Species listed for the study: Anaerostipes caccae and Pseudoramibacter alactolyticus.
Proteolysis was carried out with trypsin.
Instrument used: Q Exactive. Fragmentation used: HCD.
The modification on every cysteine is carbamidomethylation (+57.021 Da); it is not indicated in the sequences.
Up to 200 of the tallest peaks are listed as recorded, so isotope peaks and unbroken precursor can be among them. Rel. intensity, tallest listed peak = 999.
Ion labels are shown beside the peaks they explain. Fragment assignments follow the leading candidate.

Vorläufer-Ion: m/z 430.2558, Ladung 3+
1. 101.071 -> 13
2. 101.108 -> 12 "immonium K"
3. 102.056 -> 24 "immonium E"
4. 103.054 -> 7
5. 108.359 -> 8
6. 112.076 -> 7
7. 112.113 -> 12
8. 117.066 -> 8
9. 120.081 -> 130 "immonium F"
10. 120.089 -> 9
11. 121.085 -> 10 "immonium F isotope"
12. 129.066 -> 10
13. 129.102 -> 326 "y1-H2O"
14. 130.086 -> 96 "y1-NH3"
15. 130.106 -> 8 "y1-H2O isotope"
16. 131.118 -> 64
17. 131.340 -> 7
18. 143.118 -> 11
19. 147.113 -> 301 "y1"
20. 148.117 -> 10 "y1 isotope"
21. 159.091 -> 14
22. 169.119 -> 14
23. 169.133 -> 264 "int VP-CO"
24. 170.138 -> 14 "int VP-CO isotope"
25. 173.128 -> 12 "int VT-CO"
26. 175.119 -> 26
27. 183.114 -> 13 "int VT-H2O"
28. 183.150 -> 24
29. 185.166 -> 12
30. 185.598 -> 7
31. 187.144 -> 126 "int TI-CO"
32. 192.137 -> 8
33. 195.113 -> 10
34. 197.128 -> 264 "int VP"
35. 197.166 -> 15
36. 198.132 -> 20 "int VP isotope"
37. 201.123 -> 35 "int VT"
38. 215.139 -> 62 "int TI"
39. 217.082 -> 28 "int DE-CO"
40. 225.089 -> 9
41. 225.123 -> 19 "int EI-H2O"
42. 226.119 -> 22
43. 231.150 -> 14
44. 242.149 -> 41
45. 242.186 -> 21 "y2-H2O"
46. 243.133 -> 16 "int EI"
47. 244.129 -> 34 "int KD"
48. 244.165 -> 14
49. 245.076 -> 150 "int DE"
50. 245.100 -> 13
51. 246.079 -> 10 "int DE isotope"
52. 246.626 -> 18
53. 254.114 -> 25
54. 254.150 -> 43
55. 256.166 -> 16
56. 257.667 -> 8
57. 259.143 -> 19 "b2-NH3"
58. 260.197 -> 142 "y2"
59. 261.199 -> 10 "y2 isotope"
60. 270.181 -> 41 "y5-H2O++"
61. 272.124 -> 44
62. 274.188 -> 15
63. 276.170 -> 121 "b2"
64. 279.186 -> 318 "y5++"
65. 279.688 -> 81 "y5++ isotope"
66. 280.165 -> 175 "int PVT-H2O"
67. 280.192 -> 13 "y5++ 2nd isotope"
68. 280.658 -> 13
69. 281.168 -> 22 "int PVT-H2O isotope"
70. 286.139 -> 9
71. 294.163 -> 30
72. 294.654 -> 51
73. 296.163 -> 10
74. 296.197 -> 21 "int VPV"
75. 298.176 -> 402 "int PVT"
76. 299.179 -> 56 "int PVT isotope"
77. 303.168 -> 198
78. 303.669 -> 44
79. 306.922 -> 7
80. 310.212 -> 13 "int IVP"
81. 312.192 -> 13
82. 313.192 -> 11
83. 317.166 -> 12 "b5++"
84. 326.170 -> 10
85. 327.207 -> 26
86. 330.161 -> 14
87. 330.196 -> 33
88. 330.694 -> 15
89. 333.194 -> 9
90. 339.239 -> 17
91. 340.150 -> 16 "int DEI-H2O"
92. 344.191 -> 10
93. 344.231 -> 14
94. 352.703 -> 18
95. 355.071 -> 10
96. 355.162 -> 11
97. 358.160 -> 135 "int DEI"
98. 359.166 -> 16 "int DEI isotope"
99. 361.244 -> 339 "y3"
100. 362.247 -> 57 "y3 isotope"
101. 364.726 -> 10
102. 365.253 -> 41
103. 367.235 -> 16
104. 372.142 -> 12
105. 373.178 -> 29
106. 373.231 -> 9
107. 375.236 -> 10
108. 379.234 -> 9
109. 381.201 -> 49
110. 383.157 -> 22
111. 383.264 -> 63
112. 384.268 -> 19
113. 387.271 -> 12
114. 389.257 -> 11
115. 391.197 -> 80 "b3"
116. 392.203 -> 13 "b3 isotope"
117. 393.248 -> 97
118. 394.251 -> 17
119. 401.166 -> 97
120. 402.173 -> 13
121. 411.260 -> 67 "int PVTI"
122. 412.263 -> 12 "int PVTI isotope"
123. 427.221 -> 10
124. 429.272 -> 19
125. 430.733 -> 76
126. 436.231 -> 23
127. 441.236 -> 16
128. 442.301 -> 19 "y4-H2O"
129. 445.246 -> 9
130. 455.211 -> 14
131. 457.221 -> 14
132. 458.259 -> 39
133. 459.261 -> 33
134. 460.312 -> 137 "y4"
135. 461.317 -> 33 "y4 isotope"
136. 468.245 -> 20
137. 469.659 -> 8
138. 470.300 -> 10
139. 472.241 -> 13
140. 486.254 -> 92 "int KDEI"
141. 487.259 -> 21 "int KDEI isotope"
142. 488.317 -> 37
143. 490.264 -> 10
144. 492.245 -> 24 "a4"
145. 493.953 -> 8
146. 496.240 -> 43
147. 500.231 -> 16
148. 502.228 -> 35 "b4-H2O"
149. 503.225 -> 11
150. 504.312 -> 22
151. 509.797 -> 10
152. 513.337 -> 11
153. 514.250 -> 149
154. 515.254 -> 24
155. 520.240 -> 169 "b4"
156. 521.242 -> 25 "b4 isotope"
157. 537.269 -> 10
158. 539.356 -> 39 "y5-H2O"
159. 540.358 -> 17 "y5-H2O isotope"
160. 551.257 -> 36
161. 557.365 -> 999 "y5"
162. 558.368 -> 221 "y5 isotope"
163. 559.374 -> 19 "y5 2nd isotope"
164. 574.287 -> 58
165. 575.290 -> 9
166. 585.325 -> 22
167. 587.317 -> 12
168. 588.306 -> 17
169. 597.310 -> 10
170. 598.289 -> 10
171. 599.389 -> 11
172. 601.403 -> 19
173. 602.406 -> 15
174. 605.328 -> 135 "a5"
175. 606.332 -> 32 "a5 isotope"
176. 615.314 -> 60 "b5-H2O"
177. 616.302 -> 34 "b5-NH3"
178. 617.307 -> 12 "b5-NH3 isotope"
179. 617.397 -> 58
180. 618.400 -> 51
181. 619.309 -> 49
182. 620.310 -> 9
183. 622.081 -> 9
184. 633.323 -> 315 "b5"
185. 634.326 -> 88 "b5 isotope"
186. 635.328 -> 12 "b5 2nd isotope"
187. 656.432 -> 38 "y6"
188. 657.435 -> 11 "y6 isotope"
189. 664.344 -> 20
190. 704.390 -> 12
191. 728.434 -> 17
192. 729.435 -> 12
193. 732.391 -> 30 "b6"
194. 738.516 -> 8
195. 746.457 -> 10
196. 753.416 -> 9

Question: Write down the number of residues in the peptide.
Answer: Length: 11 residues.

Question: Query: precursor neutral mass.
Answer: It comes to 1287.746 Da, via (m/z − 1.00728) × 3.

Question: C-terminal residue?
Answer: K (lysine).

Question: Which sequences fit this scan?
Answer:
1. FKDEIVPVTIK (very high)

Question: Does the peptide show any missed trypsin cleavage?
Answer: 1 missed: after K2.

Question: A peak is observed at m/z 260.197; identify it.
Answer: m/z 260.197: y2, the last 2 residues (IK), charge 1+.

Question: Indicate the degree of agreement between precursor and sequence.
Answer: The calculated value is m/z 430.2552, and the resulting error is +1.3 ppm.